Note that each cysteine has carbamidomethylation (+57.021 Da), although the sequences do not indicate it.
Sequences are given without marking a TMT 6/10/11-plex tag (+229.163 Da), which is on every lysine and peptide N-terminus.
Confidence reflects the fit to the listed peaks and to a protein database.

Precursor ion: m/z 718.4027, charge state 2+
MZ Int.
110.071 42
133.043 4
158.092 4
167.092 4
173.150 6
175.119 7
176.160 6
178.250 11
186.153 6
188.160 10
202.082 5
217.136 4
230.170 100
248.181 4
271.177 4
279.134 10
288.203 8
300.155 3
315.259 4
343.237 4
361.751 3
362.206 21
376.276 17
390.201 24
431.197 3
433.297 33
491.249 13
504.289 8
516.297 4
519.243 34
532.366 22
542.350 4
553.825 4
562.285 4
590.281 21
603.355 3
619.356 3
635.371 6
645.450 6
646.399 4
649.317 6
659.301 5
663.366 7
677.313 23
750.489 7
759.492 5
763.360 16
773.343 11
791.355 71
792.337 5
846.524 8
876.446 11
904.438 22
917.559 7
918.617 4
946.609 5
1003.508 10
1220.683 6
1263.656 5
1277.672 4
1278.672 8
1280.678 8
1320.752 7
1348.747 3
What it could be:
1. CEASNIVGK (99%)
Modified residues: only the fixed ones | Theoretical neutral mass: 1434.7906 Da | Error: +0.1 ppm | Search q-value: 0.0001 | Neutral mass: 1434.791 Da
Fragment annotation:
230.170,tag ion
791.355,b5
519.243,b2
433.297,y2
390.201,b1
677.313,b4
904.438,b6
532.366,y3
362.206,a1
590.281,b3
376.276,y1
763.360,a5
491.249,a2
876.446,a6
773.343,b5-H2O
1003.508,b7
846.524,y6
917.559,y7
645.450,y4
649.317,a4
202.082,internal-SN
659.301,b4-H2O
759.492,y5
133.043,immonium C(cam)
562.285,a3

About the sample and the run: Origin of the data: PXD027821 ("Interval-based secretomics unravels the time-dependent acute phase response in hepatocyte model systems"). The origin of the sample is Homo sapiens. Conditions of this sample: material: secretome (cell culture supernatant). Proteolysis was carried out with trypsin. The mass spectrometer was Q Exactive.